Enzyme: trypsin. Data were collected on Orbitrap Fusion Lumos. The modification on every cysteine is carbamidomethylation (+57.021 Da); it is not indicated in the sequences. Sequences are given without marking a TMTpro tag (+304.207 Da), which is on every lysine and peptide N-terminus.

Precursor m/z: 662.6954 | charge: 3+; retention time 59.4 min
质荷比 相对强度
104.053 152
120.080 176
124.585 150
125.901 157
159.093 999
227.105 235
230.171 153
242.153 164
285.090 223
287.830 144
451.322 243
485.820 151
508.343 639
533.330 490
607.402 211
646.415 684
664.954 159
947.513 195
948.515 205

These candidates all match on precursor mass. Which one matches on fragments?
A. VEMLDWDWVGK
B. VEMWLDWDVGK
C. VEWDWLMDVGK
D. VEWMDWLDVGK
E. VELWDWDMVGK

Option E. Matches among the b and y ions: 4 for A, 4 for B, 4 for C, 4 for D and 6 for E.

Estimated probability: 99%
Ions assigned: imm(M) (104.053), imm(W) (159.093), y1 (451.322), y2 (508.343), b2 (533.330), y3 (607.402), b3 (646.415), b5 (947.513), b5 isotope (948.515)